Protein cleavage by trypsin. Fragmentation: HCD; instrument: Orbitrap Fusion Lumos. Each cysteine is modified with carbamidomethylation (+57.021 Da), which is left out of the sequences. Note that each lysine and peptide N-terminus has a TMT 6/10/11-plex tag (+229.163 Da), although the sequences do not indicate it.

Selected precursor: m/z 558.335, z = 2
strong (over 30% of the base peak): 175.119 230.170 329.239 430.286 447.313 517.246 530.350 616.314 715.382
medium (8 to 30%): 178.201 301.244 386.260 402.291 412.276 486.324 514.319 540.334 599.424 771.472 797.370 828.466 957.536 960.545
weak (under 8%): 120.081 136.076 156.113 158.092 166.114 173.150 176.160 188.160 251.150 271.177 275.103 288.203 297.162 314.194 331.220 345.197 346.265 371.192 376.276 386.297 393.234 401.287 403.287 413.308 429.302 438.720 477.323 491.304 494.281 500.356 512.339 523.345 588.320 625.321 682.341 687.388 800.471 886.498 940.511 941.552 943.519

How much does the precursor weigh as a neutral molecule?
1114.655 Da, which is the difference m/z − 1.00728 multiplied by 2.

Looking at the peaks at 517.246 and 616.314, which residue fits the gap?
Peak-to-peak difference 99.068; matches valine (V), residue mass 99.068.

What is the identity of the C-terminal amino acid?
Arginine (R)

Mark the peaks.
* 158.09 = y1-17
* 175.12 = y1
* 230.17 = cleaved tag
* 271.18 = y2-17
* 288.20 = y2
* 345.20 = b1
* 371.19 = internal GDVV
* 401.29 = y3
* 500.36 = y4
* 517.25 = b3
* 588.32 = a4
* 599.42 = y5
* 616.31 = b4
* 687.39 = a5
* 715.38 = b5
* 771.47 = y7
* 800.47 = a6
* 828.47 = b6
* 941.55 = b7

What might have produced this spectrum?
{"DGDVVILR": "99%"}

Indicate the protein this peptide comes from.
Protein DDI1 homolog 2 (Ddi2, A2ADY9), residues 68 to 75.

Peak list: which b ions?
b1, b3, b4, b5, b6 and b7.

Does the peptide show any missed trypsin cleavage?
No, none.